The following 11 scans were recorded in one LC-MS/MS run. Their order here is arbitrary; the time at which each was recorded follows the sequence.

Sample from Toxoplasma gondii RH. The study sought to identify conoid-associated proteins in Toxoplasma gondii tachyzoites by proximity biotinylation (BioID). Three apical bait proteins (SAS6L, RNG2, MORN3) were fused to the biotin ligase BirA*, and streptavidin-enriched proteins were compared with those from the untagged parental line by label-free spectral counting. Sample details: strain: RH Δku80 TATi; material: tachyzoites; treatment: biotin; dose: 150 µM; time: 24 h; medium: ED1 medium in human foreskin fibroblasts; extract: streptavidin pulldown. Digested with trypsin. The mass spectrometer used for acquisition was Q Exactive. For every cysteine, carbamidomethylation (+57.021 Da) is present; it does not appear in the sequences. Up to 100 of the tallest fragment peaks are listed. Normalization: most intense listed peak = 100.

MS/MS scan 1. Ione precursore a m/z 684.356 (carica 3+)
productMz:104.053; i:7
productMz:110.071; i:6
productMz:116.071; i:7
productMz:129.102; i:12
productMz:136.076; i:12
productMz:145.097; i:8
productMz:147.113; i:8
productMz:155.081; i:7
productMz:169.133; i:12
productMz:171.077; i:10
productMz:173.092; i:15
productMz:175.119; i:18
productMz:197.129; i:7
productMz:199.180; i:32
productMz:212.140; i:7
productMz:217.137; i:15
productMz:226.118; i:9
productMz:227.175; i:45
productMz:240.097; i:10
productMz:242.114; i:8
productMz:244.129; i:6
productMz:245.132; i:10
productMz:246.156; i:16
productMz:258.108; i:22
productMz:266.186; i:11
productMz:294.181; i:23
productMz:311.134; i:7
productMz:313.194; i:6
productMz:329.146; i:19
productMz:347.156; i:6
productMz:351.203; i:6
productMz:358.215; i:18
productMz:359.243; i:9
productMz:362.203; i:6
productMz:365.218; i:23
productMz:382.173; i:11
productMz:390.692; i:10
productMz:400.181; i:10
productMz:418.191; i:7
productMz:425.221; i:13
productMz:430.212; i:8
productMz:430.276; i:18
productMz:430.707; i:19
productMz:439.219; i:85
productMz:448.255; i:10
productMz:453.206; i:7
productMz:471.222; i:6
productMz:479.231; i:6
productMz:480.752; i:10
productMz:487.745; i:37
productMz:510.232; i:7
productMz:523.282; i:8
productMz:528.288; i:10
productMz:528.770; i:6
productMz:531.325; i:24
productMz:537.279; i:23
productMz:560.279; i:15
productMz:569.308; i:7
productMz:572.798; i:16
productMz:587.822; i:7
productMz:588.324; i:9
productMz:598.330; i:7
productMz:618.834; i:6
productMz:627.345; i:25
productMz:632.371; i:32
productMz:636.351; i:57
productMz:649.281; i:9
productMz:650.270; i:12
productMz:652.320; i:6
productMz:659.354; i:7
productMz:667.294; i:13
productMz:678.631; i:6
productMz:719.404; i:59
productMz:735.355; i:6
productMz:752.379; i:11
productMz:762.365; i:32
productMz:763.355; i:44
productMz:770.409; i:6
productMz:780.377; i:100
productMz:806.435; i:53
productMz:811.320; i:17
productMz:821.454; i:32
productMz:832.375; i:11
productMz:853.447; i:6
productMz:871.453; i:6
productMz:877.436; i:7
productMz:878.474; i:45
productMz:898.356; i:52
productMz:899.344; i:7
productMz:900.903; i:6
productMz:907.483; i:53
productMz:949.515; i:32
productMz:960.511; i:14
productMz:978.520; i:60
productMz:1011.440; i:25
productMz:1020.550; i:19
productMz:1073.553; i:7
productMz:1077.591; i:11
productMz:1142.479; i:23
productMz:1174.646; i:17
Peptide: QGWHSALPPVATSSTTAIAR
Estimated probability: 90%
Assigned peaks:
mz,ion
110.071,H immonium
145.097,AT-CO internal
155.081,AT-H2O internal
169.133,PV-CO internal
173.092,AT internal
175.119,y1+
197.129,PV internal
246.156,y2+
294.181,PPV internal
347.156,ATSS internal
351.203,y7-H2O++
359.243,y3+
365.218,PPVA internal
390.692,b7++
430.212,b8-H2O++
430.276,y4+
430.707,b8-NH3++
439.219,b8++
479.231,b9-NH3++
487.745,b9++
528.770,b10-NH3++
531.325,y5+
537.279,b10++
572.798,b11++
587.822,y12++
588.324,y12++ isotope
627.345,y13-H2O++
632.371,y6+
636.351,y13++
649.281,b6-H2O+
650.270,b6-NH3+
667.294,b6+
719.404,y7+
752.379,a7+
762.365,b7-H2O+
763.355,b7-NH3+
780.377,b7+
806.435,y8+
877.436,b8+
907.483,y9+
960.511,y10-H2O+
978.520,y10+
1073.553,b10+
1077.591,y11+
1174.646,y12+
Recorded at 30.5 min

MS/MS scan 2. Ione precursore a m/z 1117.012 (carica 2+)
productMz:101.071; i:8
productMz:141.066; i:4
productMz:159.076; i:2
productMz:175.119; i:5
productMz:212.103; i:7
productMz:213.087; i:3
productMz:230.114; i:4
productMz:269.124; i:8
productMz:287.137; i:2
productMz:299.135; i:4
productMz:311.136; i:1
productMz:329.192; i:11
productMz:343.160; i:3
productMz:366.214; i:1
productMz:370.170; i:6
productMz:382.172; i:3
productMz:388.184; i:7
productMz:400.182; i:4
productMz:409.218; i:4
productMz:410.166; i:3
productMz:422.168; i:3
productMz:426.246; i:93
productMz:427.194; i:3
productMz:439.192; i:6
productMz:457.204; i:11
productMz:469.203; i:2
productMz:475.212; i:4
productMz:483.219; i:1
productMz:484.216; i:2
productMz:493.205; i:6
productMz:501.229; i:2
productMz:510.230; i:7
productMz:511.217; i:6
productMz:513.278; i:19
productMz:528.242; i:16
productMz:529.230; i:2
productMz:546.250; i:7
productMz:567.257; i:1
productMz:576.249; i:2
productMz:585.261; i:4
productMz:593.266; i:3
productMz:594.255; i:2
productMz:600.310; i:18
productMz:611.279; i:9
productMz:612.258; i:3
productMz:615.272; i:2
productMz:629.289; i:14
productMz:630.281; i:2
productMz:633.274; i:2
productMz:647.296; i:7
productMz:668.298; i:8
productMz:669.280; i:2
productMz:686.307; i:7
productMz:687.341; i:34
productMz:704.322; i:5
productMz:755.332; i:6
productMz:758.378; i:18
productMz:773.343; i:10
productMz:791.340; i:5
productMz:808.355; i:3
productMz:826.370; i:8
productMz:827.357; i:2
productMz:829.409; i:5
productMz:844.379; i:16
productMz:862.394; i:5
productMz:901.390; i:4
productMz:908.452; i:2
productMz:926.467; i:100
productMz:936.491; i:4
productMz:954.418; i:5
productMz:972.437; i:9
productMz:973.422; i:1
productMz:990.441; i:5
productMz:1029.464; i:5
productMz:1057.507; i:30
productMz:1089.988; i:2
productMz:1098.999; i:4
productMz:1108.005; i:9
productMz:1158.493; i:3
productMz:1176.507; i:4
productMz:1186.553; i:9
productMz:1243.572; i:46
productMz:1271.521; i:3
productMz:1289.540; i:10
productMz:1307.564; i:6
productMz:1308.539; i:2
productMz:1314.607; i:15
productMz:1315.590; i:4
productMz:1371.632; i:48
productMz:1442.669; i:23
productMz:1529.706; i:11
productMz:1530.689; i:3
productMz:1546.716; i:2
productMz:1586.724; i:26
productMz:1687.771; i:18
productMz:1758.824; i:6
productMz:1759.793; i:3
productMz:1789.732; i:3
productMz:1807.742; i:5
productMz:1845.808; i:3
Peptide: GTQTSATGSAGAGEMPAASSSPPGR
Estimated probability: 99%
Assigned peaks:
mz,ion
101.071,Q immonium
141.066,b2-H2O+
159.076,b2+
175.119,y1+
212.103,TQ-H2O internal
230.114,TQ internal
269.124,b3-H2O+
287.137,b3+
329.192,y3+
370.170,b4-H2O+
388.184,b4+
409.218,y4-NH3+
426.246,y4+
457.204,b5-H2O+
475.212,b5+
501.229,PAASSS internal
513.278,y5+
528.242,b6-H2O+
529.230,b6-NH3+
546.250,b6+
585.261,y12-NH3++
600.310,y6+
629.289,b7-H2O+
630.281,b7-NH3+
647.296,b7+
686.307,y15++
687.341,y7+
704.322,b8+
758.378,y8+
773.343,b9-H2O+
791.340,b9+
829.409,y9+
844.379,y19++
862.394,b10+
901.390,b11-H2O+
908.452,y10-H2O+
926.467,y10+
972.437,b12-H2O+
973.422,b12-NH3+
990.441,b12+
1029.464,b13-H2O+
1057.507,y11+
1108.005,parent-H2O++
1158.493,b14-H2O+
1176.507,b14+
1186.553,y12+
1243.572,y13+
1289.540,b15-H2O+
1307.564,b15+
1314.607,y14+
1371.632,y15+
1442.669,y16+
1529.706,y17+
1586.724,y18+
1687.771,y19+
1758.824,y20+
1789.732,b21-H2O+
1807.742,b21+
1845.808,y21+
Recorded at 24.9 min

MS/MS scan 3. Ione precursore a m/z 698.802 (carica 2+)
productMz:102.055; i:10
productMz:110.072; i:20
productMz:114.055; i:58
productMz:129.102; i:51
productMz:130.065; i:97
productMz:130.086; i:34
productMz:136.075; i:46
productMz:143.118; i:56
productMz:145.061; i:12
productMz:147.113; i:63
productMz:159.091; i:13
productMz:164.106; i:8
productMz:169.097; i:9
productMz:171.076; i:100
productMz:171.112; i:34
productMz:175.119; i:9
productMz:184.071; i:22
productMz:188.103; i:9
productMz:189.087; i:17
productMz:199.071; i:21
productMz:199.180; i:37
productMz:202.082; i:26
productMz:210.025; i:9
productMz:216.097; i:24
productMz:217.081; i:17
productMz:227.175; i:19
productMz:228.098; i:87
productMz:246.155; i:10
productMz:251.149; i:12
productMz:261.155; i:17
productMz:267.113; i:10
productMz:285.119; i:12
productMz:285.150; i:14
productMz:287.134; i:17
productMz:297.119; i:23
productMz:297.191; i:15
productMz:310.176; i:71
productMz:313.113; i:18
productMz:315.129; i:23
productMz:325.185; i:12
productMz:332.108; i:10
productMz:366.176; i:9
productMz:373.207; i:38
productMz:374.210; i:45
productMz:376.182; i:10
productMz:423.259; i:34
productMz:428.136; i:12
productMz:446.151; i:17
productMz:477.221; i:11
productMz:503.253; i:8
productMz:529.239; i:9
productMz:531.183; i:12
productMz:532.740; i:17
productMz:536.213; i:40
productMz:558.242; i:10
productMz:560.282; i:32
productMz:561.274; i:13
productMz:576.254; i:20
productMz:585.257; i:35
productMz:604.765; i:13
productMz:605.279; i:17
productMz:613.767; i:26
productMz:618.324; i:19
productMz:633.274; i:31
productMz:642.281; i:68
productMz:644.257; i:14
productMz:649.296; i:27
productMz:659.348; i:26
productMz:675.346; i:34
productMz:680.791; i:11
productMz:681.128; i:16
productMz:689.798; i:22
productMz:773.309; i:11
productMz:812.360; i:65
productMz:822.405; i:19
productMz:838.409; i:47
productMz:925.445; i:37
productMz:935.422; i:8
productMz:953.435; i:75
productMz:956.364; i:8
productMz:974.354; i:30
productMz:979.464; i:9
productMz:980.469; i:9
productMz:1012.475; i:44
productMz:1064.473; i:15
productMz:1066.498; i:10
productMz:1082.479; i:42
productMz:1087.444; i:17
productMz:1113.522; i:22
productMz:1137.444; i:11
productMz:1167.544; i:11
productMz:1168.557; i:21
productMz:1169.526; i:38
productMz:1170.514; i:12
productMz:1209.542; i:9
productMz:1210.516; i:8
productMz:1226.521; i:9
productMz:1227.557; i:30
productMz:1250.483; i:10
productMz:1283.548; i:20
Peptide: [Acetyl]-AGGSEDYDHLYK
Estimated probability: 99%
Assigned peaks:
mz,ion
102.055,E immonium
110.072,H immonium
114.055,b1+
129.102,y1-H2O+
130.086,y1-NH3+
136.075,Y immonium
145.061,GS internal
147.113,y1+
171.076,b2+
184.071,GGS-H2O internal
189.087,SE-CO internal
199.071,SE-H2O internal
202.082,GGS internal
217.081,SE internal
228.098,b3+
251.149,HL internal
287.134,a4+
297.119,b4-H2O+
310.176,y2+
315.129,b4+
332.108,SED internal
366.176,DHL internal
423.259,y3+
477.221,y7++
529.239,YDHL internal
531.183,DYDH internal
532.740,y8-H2O++
576.254,y9-H2O++
585.257,y9++
604.765,y10-H2O++
613.767,y10++
633.274,y11-H2O++
642.281,y11++
675.346,y5+
689.798,parent-H2O++
838.409,y6+
935.422,y7-H2O+
953.435,y7+
974.354,b9+
1064.473,y8-H2O+
1082.479,y8+
1226.521,y10+
1250.483,b11+
1283.548,y11+
Probable second peptide in the scan: AVNTSLYLCDNK, charge 2, m/z 699.34; its peaks: b2+ 171.112, y2+ 261.155, y3+ 376.182, y4+ 536.213, y5+ 649.296, y6+ 812.360, y7+ 925.445, y8+ 1012.475, y9+ 1113.522
Recorded at 29.2 min

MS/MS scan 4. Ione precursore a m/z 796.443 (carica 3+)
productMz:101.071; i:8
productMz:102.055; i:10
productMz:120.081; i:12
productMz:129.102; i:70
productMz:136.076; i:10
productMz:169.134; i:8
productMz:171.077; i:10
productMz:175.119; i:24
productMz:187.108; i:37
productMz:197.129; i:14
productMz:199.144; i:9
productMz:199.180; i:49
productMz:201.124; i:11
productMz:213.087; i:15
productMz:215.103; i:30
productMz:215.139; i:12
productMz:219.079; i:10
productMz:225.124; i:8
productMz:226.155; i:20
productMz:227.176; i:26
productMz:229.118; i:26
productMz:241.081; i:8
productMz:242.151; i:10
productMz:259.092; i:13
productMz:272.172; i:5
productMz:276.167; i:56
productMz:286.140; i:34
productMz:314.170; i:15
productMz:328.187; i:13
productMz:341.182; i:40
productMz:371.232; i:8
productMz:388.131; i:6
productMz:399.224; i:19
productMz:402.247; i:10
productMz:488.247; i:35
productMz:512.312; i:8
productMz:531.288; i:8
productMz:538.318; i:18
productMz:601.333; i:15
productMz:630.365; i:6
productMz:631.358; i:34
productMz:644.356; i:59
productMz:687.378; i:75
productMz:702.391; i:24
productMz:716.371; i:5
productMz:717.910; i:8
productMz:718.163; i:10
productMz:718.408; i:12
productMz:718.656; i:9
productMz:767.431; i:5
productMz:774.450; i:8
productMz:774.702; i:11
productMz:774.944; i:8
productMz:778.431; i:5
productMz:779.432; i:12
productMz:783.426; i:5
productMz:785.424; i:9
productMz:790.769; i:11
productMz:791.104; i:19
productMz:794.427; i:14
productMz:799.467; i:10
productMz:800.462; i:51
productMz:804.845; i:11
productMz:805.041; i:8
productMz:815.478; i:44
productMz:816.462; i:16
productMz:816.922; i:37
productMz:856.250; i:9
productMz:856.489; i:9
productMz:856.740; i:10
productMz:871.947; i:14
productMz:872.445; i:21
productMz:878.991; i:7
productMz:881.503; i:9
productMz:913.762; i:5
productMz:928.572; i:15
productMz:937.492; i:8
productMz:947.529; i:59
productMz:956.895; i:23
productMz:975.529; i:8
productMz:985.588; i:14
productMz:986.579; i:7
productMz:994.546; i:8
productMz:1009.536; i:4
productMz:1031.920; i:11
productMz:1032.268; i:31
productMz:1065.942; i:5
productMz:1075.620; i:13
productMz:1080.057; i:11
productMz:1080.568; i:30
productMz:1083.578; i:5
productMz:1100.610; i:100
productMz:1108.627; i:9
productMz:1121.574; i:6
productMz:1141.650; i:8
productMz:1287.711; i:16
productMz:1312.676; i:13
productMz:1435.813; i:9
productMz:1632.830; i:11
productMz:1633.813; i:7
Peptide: RFVLDAIIGDPDKFIGVENLR
Estimated probability: 99%
Assigned peaks:
mz,ion
102.055,E immonium
120.081,F immonium
175.119,y1+
286.140,IGD internal
328.187,VLD internal
341.182,PDK internal
399.224,VLDA internal
402.247,y3+
488.247,PDKF internal
531.288,y4+
538.318,y9++
601.333,PDKFI internal
630.365,y5+
631.358,b5+
644.356,y11++
687.378,y6+
702.391,b6+
783.426,y7-NH3+
785.424,b14-H2O++
790.769,parent-NH3+++
791.104,parent-NH3+++ isotope
794.427,b14++
800.462,y7+
815.478,b7+
878.991,y16++
928.572,b8+
947.529,y8+
985.588,b9+
1075.620,y9+
1083.578,b10-NH3+
1100.610,b10+
1287.711,y11+
1312.676,b12+
Recorded at 39.0 min

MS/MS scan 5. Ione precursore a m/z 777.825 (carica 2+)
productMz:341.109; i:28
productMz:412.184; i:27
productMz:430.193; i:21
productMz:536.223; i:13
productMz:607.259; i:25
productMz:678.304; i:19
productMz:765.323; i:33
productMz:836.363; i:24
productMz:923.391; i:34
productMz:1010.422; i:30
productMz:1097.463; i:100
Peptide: EDGGVSSSASAASNCR
Estimated probability: 99%
Assigned peaks:
mz,ion
341.109,b4-H2O+
536.223,y4+
607.259,y5+
678.304,y6+
765.323,y7+
836.363,y8+
923.391,y9+
1010.422,y10+
1097.463,y11+
Recorded at 21.3 min

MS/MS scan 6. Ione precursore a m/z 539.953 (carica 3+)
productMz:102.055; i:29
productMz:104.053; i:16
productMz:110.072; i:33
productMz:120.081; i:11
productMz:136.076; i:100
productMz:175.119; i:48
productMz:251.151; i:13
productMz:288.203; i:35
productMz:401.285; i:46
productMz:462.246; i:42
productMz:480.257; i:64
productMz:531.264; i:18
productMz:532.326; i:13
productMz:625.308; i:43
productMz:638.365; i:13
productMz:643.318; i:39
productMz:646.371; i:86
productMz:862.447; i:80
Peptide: HLQTYLSENMLLR
Estimated probability: 99%
Assigned peaks:
mz,ion
102.055,E immonium
104.053,M immonium
110.072,H immonium
136.076,Y immonium
175.119,y1+
251.151,b2+
288.203,y2+
401.285,y3+
462.246,b4-H2O+
480.257,b4+
532.326,y4+
625.308,b5-H2O+
643.318,b5+
646.371,y5+
862.447,y7+
Recorded at 33.1 min

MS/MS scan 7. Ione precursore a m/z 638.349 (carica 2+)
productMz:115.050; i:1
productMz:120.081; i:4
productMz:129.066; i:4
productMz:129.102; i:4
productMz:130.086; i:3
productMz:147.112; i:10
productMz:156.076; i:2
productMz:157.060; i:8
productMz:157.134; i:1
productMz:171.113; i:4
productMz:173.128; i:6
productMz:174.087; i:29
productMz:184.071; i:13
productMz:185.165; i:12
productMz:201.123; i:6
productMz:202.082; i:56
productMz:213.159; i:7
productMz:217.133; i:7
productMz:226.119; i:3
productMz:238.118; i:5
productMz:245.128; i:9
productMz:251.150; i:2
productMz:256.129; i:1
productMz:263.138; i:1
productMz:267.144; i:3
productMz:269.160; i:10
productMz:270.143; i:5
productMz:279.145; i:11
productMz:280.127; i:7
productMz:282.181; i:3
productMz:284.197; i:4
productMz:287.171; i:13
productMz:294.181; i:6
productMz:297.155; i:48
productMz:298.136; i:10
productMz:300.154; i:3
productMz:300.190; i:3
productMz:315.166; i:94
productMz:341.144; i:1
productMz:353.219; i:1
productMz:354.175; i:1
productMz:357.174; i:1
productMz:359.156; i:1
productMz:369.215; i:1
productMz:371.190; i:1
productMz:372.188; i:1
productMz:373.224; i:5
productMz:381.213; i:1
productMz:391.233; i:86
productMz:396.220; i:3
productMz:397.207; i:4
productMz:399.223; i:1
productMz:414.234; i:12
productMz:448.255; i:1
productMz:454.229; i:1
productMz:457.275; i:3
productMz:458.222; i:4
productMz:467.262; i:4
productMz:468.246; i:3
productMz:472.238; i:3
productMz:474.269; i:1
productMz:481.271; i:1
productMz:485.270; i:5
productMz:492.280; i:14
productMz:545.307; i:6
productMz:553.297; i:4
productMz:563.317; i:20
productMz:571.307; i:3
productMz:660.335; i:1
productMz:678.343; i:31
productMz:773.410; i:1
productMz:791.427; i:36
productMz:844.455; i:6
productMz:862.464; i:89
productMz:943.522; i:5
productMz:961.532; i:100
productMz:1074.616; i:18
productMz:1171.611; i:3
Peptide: NSIVAIDATPFK
Estimated probability: 99%
Assigned peaks:
mz,ion
120.081,F immonium
129.102,y1-H2O+
130.086,y1-NH3+
147.112,y1+
171.113,VA internal
173.128,SI-CO internal
174.087,a2+
184.071,b2-H2O+
185.165,IV-CO internal
201.123,SI internal
202.082,b2+
213.159,IV internal
217.133,PF-CO internal
245.128,PF internal
270.143,ATP internal
282.181,SIV-H2O internal
284.197,IVA internal
287.171,a3+
294.181,y2+
297.155,b3-H2O+
298.136,b3-NH3+
300.154,AID internal
300.190,SIV internal
315.166,b3+
371.190,AIDA internal
373.224,y3-H2O+
391.233,y3+
396.220,y7++
397.207,b4-NH3+
399.223,VAID internal
414.234,b4+
457.275,a5+
467.262,b5-H2O+
468.246,b5-NH3+
474.269,y4-H2O+
481.271,y9++
485.270,b5+
492.280,y4+
545.307,y5-H2O+
563.317,y5+
660.335,y6-H2O+
678.343,y6+
773.410,y7-H2O+
791.427,y7+
844.455,y8-H2O+
862.464,y8+
943.522,y9-H2O+
961.532,y9+
1074.616,y10+
Recorded at 34.3 min

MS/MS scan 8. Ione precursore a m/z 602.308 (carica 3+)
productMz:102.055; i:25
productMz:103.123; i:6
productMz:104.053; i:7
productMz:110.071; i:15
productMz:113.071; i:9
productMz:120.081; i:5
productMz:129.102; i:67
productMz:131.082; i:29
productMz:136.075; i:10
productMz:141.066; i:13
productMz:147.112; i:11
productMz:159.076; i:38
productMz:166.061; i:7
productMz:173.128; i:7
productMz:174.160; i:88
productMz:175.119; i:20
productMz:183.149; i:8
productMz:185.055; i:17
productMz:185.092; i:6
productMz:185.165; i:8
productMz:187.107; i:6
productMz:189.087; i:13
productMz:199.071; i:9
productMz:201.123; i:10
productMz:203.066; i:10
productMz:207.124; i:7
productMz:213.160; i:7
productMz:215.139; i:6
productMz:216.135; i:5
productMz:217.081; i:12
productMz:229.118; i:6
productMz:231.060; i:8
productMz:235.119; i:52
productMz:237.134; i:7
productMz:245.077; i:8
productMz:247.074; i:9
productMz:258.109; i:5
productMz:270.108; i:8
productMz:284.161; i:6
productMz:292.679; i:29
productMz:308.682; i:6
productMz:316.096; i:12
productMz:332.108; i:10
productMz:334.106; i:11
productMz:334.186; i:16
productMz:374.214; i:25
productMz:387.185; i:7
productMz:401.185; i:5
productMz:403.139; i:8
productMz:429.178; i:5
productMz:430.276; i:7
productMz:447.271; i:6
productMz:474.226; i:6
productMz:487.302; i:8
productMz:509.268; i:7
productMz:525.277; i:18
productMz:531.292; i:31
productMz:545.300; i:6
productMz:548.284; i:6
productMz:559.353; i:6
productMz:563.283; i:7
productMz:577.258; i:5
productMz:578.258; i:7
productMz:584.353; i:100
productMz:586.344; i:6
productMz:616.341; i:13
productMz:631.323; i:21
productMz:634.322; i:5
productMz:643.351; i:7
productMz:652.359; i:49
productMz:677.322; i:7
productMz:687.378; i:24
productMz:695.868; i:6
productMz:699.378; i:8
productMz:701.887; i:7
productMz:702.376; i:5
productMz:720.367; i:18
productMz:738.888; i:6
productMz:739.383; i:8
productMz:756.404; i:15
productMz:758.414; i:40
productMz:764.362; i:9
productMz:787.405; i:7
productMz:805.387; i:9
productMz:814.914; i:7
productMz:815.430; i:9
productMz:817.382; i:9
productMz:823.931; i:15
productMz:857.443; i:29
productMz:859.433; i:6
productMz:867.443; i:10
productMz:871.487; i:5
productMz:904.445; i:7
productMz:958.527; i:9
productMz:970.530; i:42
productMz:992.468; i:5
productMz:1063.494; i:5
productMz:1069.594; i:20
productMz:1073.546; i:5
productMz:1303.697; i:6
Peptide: ASEDVPHVLTGDPIAQR
Estimated probability: 99%
Assigned peaks:
mz,ion
102.055,E immonium
110.071,H immonium
131.082,a2+
141.066,b2-H2O+
159.076,b2+
175.119,y1+
270.108,b3-H2O+
284.161,y5-NH3++
292.679,y5++
332.108,SED internal
334.186,VPH internal
374.214,y3+
387.185,LTGD internal
403.139,b4+
447.271,PHVL internal
487.302,y4+
525.277,b10++
584.353,y5+
643.351,y12-H2O++
652.359,y12++
699.378,y6+
701.887,y13++
739.383,y7-NH3+
756.404,y7+
814.914,y15-H2O++
815.430,y15-NH3++
817.382,b8-H2O+
823.931,y15++
857.443,y8+
867.443,y16++
970.530,y9+
1069.594,y10+
1303.697,y12+
Probable second peptide in the scan: MDSIAAADAAIR, charge 2, m/z 602.80; its peaks: b2+ 247.074, b3+ 334.106, y4+ 430.276, y5+ 545.300, y6+ 616.341, y7+ 687.378, y8+ 758.414, y10+ 958.527
Recorded at 30.4 min

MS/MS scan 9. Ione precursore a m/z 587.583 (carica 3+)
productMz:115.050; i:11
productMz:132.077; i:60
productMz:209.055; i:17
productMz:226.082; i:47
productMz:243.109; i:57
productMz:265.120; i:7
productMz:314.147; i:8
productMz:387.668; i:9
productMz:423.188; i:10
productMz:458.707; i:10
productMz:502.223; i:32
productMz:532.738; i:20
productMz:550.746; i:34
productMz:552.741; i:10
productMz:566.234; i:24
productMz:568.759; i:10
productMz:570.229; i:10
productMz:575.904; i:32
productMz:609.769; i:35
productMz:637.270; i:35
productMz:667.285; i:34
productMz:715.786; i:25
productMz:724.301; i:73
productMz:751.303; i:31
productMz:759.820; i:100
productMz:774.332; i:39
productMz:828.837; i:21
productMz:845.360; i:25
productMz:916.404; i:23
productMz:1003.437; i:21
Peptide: NQANDNTSAAHASCGSR
Estimated probability: 99%
Assigned peaks:
mz,ion
226.082,b2-NH3+
243.109,b2+
314.147,b3+
387.668,y7++
423.188,y8++
458.707,y9++
502.223,y10++
552.741,y11++
566.234,y5+
609.769,y12++
637.270,y6+
667.285,y13++
715.786,y14-NH3++
724.301,y14++
751.303,y15-NH3++
759.820,y15++
774.332,y7+
845.360,y8+
916.404,y9+
1003.437,y10+
Recorded at 18.1 min

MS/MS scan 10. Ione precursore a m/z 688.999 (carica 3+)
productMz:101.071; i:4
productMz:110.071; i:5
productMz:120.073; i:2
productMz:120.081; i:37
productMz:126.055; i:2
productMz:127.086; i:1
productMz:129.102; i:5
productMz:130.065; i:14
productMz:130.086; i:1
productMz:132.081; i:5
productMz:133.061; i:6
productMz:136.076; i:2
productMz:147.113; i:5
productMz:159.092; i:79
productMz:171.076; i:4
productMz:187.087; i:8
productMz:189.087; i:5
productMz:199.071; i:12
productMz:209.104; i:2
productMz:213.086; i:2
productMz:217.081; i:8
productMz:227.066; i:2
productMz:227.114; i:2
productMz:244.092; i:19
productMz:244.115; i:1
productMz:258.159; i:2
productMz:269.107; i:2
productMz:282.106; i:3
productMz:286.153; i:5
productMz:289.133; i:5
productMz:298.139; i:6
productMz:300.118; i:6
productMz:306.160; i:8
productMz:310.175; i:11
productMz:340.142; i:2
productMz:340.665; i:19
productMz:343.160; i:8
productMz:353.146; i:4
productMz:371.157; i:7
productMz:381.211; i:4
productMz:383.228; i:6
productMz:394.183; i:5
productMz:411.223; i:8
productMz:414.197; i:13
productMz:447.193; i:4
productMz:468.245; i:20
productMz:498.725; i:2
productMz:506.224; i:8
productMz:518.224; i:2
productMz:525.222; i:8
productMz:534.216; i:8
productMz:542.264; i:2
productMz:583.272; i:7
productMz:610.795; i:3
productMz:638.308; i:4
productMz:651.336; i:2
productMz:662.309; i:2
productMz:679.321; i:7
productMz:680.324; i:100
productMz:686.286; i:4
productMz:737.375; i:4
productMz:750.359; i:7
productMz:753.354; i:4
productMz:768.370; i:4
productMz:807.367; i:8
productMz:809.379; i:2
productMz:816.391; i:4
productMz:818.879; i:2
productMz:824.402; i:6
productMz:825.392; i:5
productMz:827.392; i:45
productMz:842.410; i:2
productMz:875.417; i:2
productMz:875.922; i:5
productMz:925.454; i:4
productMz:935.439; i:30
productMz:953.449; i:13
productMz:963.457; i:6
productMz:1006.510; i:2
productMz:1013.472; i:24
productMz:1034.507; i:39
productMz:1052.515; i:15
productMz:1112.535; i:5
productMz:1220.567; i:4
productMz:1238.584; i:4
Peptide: ESVIMHAGQVWFPDSAYK
Estimated probability: 99%
Assigned peaks:
mz,ion
101.071,Q immonium
110.071,H immonium
120.081,F immonium
129.102,y1-H2O+
130.086,y1-NH3+
136.076,Y immonium
147.113,y1+
159.092,W immonium
189.087,a2+
199.071,b2-H2O+
209.104,HA internal
213.086,PD internal
217.081,b2+
258.159,VW-CO internal
269.107,MH internal
282.106,PDS-H2O internal
286.153,VW internal
298.139,b3-H2O+
300.118,PDS internal
310.175,y2+
340.142,MHA internal
340.665,y6++
371.157,PDSA internal
381.211,y3+
394.183,HAGQ internal
411.223,b4-H2O+
414.197,y7++
468.245,y4+
498.725,y8-NH3++
534.216,PDSAY internal
542.264,b5-H2O+
583.272,y5+
610.795,b11-H2O++
662.309,y6-H2O+
679.321,b6-H2O+
680.324,y6+
750.359,b7-H2O+
753.354,y13++
768.370,b7+
807.367,b8-H2O+
809.379,y7-H2O+
818.879,y14++
825.392,b8+
827.392,y7+
875.417,y15++
925.454,a9+
935.439,b9-H2O+
953.449,b9+
1013.472,y8+
1034.507,b10-H2O+
1052.515,b10+
1112.535,y9+
1220.567,b11-H2O+
1238.584,b11+
Recorded at 35.0 min

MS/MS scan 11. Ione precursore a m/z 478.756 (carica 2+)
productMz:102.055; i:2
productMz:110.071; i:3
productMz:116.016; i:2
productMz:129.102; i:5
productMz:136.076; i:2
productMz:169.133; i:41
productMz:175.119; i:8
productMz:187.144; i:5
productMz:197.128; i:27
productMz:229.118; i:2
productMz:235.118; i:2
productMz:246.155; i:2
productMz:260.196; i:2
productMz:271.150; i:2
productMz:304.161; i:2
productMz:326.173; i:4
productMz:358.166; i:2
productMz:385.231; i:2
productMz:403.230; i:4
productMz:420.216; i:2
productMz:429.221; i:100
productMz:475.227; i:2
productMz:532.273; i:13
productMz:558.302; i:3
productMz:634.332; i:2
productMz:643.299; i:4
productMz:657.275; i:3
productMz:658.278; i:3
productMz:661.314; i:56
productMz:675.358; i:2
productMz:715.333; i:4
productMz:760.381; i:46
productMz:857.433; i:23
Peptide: VPVEEVER
Estimated probability: 99%
Assigned peaks:
mz,ion
102.055,E immonium
169.133,a2+
175.119,y1+
197.128,b2+
229.118,VE internal
304.161,y2+
326.173,PVE internal
403.230,y3+
420.216,y7-H2O++
429.221,y7++
532.273,y4+
643.299,y5-H2O+
661.314,y5+
760.381,y6+
857.433,y7+
Recorded at 23.4 min